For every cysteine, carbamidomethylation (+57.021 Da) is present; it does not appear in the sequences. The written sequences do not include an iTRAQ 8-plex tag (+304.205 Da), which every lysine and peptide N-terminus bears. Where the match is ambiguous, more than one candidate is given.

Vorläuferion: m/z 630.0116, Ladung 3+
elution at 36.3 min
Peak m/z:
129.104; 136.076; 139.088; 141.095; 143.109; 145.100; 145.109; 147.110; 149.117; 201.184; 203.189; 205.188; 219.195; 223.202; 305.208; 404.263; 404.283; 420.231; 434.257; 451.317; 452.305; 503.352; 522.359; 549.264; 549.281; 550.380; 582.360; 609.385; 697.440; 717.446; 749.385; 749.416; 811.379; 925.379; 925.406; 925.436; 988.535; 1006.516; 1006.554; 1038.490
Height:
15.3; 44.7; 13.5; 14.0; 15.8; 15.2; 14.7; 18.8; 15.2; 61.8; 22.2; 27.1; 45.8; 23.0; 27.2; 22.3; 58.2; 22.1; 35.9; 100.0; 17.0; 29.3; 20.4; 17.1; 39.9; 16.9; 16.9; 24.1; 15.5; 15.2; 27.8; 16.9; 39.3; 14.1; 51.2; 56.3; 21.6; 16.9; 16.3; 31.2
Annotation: 451.317 [y1], 925.406 [b5], 549.281 [b2], 811.379 [b4], 434.257 [b1], 1038.490 [b6], 609.385 [y3], 522.359 [y2]
Putative peptide: EDFDNLLQSAK
Match confidence: confident
Modifications: only the fixed ones; Precursor mass error: -3.7 ppm; Share of listed intensity explained: 31%; Bond coverage: 8 of 10; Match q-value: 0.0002; Organism: Felis catus; Order not fixed by the main ion series: F3-D4, L7-Q8

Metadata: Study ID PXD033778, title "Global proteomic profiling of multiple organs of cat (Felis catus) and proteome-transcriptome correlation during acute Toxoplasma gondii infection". Source organism: Felis catus. Experimental condition: time: 7 days post-infection. Proteins were proteolysed with trypsin. The experiment used TripleTOF 5600 as its mass spectrometer.